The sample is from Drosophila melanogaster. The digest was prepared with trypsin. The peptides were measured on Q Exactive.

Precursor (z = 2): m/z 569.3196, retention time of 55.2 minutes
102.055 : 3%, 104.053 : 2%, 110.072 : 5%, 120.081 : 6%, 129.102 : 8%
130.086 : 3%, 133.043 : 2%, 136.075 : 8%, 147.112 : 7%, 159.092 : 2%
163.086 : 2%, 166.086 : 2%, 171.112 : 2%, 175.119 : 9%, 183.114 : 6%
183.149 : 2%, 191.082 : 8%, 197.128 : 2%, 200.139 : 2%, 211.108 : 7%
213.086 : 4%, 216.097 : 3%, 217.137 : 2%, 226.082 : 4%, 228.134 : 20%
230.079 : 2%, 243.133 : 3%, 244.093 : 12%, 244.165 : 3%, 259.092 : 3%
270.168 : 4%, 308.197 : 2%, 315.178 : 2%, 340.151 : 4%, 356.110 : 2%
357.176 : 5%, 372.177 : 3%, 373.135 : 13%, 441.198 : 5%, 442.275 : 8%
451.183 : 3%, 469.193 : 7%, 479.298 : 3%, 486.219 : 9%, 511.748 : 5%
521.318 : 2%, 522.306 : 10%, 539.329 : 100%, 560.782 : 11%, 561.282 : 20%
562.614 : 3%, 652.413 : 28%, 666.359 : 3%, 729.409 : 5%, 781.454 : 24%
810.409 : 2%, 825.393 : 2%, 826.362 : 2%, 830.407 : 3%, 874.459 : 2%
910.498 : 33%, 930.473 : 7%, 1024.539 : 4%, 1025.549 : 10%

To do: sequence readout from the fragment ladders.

The precursor is at m/z 569.3196, its charge is 2+, and its neutral mass is 1136.625 Da.

Start at 19.018 (water plus a proton) and follow the y series from the C-terminus:
y1 175.119: +156.101 = R
y ion 442.275: +267.156 = a gap, not read here
y ion 539.329: +97.054 = P
y ion 652.413: +113.084 = L/I
y ion 781.454: +129.041 = E
y ion 910.498: +129.044 = E
y ion 1024.539: +114.041 = N
Interval from the last y ion to the full peptide (MH+): 113.09 = L/I

The b-ion series, read from the N-terminus, with a start of 1.007 (one proton):
b2 228.134: +227.127 = tentatively A + R, or L/I + N, or Q + V, order unknown
b3 357.176: +129.042 = E
b4 486.219: +129.043 = E

Sequence with mass gaps: LNEELP[gap 267.156]R. Mass does not tell L from I, so L stands for either.

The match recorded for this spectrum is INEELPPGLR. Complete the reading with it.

The gap of 267.156 is PGL, calculated 267.158.
Whole peptide: calculated 1136.619 Da, measured 1136.625.

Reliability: strong, 90%
Assignments:
- 539.329: y5
- 910.498: y8
- 652.413: y6
- 781.454: y7
- 228.134: b2
- 373.135: int NEE
- 244.093: int NE
- 522.306: y5-NH3
- 486.219: b4
- 175.119: y1
- 442.275: y4
- 211.108: b2-NH3
- 469.193: b4-NH3
- 357.176: b3
- 270.168: y5++
- 1024.539: y9
- 340.151: b3-NH3
- 226.082: int NE-H2O
- 102.055: E immonium
- 216.097: int NE-CO
- 372.177: int EEL
- 243.133: int EL
- 259.092: int EE
- 171.112: int GL
- 308.197: int LPP
- 200.139: a2